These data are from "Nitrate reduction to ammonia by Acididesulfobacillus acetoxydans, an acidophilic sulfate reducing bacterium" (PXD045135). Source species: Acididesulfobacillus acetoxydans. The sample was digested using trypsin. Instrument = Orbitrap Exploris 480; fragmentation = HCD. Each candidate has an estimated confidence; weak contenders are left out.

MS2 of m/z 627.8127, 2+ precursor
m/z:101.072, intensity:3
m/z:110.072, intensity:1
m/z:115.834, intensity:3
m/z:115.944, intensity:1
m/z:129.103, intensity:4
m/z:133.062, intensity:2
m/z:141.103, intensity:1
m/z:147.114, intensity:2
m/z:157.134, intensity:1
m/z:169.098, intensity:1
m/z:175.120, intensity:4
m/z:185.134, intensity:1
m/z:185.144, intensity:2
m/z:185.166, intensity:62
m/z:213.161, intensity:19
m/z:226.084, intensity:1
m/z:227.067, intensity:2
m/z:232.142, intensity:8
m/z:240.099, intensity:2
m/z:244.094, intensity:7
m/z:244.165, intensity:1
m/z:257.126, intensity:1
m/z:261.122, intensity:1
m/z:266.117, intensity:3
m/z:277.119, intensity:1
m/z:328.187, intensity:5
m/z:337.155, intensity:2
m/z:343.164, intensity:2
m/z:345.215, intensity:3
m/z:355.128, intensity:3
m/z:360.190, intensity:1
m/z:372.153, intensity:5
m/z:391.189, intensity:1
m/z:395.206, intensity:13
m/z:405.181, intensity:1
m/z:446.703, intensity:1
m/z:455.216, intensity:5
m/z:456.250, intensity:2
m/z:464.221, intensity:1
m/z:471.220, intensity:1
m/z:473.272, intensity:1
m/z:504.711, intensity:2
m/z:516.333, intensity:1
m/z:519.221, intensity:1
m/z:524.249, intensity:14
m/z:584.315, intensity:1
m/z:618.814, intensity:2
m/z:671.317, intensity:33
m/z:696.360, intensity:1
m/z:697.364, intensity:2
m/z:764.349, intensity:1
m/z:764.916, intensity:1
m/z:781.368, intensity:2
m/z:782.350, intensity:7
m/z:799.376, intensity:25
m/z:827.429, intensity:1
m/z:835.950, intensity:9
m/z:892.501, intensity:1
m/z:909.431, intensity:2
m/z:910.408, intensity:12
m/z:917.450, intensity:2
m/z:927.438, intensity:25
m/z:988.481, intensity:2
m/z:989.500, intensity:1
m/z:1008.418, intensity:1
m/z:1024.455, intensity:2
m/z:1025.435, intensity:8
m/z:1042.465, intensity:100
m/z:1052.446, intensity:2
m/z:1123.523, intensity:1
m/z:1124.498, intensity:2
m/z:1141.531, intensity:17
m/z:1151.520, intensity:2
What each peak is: 175.120: y1, 232.142: y2, 395.206: y3, 524.249: y4, 671.317: y5, 799.376: y6, 927.438: y7, 464.221: y7 2+, 1042.465: y8, 1141.531: y9, 213.161: b2, 328.187: b3, 456.250: b4, 781.368: y6-H2O, 782.350: y6-NH3, 391.189: y6-H2O 2+, 909.431: y7-H2O, 910.408: y7-NH3, 455.216: y7-H2O 2+, 1024.455: y8-H2O, 1025.435: y8-NH3, 1123.523: y9-H2O, 1124.498: y9-NH3, 185.166: a2, 244.094: internal DQ, 257.126: internal QQ, 277.119: internal FE, 343.164: internal VDQ, 372.153: internal DQQ, 405.181: internal QFE, 471.220: internal VDQQ, 519.221: internal DQQF, 101.072: Q immonium
Best match: IVDQQFEYGR
Confidence: 99%
Modifications: none | Chemical formula: C56H83N15O18 | Precursor mass error: +5.4 ppm | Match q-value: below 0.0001 | From protein: fructose-bisphosphate aldolase (DEACI_0562, A0A8S0WYF7) | Protein positions: 166-175 | Organism: Acididesulfobacillus acetoxydans | Precursor neutral mass: 1253.611 Da